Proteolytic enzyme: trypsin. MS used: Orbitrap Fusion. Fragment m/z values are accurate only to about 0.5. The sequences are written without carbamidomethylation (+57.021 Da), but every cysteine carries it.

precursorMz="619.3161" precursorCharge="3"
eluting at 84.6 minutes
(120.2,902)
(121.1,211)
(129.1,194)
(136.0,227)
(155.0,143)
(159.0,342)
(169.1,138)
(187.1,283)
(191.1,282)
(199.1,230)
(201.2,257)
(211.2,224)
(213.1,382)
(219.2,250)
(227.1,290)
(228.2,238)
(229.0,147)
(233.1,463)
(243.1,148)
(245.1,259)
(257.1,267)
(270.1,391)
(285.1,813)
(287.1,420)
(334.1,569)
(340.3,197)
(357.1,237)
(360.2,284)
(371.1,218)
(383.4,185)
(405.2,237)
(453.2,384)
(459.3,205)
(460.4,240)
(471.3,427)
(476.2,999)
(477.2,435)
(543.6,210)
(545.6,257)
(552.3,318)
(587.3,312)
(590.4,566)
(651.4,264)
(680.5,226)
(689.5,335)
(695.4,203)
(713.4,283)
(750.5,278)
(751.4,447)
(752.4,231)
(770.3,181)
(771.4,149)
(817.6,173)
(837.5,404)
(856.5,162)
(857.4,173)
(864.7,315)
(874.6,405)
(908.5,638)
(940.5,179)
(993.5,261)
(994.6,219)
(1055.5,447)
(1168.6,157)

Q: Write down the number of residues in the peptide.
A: Number of residues: 16.

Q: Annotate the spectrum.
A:
476.2  y4
817.6  y7
874.6  y8
285.1  b2
471.3  b3
713.4  b5
357.1  b5^2
770.3  b6
1168.6  b10
270.1  y2-H2O
459.3  y4-NH3
453.2  b3-H2O
695.4  b5-H2O
257.1  a2
120.2  F immonium
159.0  W immonium
477.2  y4 isotope

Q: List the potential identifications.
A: HFWLEGPDGEVISTLR
Estimated confidence: very high

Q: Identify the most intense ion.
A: m/z 476.2 represents y4, namely the last 4 residues (STLR), charge 1+.

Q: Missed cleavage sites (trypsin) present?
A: No, none.

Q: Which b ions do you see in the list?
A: b2, b3, b5, b6 and b10.

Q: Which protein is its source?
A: ElaA protein (MSMEG_2614, A0QVL3), residues 51 to 66.